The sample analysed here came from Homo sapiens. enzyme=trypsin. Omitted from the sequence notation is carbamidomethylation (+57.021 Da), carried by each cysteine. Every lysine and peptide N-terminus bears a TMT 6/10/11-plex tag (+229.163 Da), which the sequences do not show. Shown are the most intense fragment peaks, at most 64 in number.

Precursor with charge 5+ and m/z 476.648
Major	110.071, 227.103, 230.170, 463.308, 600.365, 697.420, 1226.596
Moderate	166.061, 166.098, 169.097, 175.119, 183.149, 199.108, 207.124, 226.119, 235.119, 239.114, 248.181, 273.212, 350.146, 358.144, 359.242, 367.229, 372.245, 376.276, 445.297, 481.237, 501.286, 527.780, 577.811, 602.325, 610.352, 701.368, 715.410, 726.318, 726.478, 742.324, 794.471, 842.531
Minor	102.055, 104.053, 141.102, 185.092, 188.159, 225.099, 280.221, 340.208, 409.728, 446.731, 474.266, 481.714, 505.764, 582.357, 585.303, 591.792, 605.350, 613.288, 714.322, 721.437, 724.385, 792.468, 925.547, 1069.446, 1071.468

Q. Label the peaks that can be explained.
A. y1 (376.276), y2 (463.308), y3 (600.365), y4 (697.420), y7²⁺ (527.780), b2 (372.245), b3 (501.286), b7²⁺ (505.764), b9 (1226.596), y2-H2O (445.297), y3-H2O (582.357), y4-H2O²⁺ (340.208), b6-NH3²⁺ (446.731), a1 (273.212), int(PE-CO) (199.108), int(PH-CO) (207.124), int(HS) (225.099), int(PE) (227.103), int(PH) (235.119), int(PEM) (358.144), imm. E (102.055), imm. M (104.053), imm. H (110.071), cleaved tag (230.170)

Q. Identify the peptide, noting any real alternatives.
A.
1. AAEHRDTTDVPEMPHSK | 0.99

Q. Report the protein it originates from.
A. Tyrosine-protein kinase ABL1 (ABL1, P00519), residues 538 to 554.

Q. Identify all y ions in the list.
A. y1, y2, y3, y4 and y7.

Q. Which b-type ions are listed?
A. b2, b3, b7 and b9.